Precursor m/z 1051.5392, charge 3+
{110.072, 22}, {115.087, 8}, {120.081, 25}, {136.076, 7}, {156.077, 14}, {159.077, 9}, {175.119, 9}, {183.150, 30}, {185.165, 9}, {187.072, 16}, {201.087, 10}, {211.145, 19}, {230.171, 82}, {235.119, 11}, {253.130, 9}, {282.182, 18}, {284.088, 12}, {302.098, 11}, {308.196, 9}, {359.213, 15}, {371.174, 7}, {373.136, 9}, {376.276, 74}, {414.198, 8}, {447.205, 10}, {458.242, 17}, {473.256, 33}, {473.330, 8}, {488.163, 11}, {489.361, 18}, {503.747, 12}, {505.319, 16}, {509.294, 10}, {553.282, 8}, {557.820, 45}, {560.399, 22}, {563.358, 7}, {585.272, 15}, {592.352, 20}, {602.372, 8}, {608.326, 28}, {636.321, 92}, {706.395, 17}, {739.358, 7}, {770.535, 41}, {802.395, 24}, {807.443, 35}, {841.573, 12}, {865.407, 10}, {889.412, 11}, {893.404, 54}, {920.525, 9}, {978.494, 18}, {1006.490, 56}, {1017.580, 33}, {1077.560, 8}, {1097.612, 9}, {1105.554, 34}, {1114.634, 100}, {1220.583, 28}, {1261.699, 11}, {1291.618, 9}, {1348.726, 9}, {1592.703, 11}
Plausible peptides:
#1 (+229.16)-ENYPC(+57.02)LVDAEGDVISFPPITNSEK(+229.16) [99%]
Intensity explained: 76% | Backbone bonds with an ion: 19 of 23 | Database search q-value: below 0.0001 | Precursor neutral mass: 3151.596 Da | Order not fixed by the main ion series: P4-C5, E10-D12, V13-I14
Peak assignments:
120.081 immonium F
136.076 immonium Y
159.077 int(DA-CO)
183.150 int(PI-CO)
187.072 int(DA)
201.087 int(AE)
211.145 int(PI)
230.171 cleaved tag
284.088 int(EGD-H2O)
302.098 int(EGD)
308.196 int(PPI)
359.213 b1
371.174 int(PC(+57.02)L)
373.136 int(DAEG)
376.276 y1
473.256 b2
505.319 y2
509.294 y7 2+
557.820 y8 2+
585.272 int(PC(+57.02)LVD)
592.352 y3
608.326 a3
636.321 b3
706.395 y4
807.443 y5
865.407 a5
893.404 b5
920.525 y6
978.494 a6
1006.490 b6
1017.580 y7
1077.560 a7
1097.612 y8-NH3
1105.554 b7
1114.634 y8
1220.583 b8
1261.699 y9
1291.618 b9
1348.726 y10
1592.703 b12

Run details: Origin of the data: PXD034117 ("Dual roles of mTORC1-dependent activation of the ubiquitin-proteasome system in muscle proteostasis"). The sample analysed here came from Mus musculus. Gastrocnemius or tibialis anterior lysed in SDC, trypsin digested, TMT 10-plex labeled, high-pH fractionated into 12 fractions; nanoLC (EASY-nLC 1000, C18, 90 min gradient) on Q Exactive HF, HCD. The sample: material: skeletal muscle. The peptides result from digestion with trypsin. Spectra from Q Exactive HF.